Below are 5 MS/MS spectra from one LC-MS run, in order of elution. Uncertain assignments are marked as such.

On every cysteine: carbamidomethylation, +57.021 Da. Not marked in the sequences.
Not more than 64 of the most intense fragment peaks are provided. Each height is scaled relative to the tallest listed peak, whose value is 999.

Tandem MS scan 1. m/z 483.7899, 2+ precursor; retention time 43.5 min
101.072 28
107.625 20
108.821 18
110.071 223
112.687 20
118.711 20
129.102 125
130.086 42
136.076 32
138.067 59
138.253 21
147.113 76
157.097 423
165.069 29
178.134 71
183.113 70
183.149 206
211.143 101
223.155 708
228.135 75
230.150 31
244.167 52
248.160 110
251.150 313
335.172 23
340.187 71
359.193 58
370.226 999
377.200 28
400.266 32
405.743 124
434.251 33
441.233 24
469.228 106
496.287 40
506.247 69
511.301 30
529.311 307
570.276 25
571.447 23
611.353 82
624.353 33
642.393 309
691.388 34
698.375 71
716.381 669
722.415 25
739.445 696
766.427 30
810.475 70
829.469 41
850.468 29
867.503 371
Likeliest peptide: not identified

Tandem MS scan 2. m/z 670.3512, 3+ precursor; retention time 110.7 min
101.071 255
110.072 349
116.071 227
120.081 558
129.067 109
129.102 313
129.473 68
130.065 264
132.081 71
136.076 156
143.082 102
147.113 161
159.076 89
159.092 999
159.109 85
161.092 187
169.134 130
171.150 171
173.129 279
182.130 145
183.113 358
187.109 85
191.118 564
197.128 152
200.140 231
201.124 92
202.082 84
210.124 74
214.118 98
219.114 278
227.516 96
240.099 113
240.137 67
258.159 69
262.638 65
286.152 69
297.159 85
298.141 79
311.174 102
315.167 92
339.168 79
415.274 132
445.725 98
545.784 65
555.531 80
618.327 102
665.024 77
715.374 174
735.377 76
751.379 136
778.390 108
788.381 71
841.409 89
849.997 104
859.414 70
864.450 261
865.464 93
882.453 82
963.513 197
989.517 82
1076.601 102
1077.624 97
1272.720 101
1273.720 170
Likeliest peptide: no confident match

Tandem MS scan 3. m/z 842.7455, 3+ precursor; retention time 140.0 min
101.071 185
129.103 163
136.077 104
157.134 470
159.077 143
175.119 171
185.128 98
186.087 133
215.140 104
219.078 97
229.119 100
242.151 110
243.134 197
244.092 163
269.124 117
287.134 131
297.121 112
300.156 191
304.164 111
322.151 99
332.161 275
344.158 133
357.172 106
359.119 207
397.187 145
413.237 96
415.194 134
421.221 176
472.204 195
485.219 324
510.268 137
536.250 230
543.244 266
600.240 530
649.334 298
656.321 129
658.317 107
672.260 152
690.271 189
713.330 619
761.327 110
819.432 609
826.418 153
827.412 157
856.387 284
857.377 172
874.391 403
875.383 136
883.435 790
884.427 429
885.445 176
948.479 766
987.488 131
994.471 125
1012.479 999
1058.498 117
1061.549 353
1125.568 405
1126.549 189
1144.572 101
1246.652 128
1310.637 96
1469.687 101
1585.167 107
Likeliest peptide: unknown

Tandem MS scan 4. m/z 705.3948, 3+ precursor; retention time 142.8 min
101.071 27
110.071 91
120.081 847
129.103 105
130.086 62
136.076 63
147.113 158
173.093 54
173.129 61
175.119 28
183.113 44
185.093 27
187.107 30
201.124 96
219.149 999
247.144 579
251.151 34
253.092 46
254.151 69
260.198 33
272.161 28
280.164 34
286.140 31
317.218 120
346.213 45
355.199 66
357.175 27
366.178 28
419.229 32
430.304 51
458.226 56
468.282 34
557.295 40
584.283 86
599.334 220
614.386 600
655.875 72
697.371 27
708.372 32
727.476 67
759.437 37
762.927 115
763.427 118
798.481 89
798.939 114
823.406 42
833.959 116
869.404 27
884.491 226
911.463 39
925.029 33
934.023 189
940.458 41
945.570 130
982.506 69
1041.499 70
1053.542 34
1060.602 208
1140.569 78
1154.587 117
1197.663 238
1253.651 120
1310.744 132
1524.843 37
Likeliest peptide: unassigned

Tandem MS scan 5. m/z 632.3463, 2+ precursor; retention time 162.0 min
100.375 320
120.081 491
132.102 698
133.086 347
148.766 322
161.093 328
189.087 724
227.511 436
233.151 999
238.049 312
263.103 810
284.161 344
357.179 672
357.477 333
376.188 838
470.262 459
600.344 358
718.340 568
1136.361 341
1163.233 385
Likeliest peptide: FDIVDQLLSTL
How sure: very likely, 90%
Fragment ions:
y1: 132.102
y2: 233.151
b2: 263.103
b3: 376.188
b6: 718.340
int(ST-CO): 161.093
int(ST): 189.087
int(DQL): 357.179
int(DQLL): 470.262
immonium F: 120.081

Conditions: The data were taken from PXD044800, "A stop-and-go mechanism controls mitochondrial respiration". Taxonomy: Saccharomyces cerevisiae. The study asks how assembly of respiratory complex IV and ATP synthase (complex V) is coordinated in yeast mitochondria, identifying the protein Mra1 as a brake on complex IV assembly. Mitochondria from wild-type and knockout yeast were analysed by complexome profiling (blue-native gel slices) and by differential label-free proteomics of triplicate mitochondrial preparations. The proteins had been digested by trypsin. Instrument = Orbitrap Exploris 480.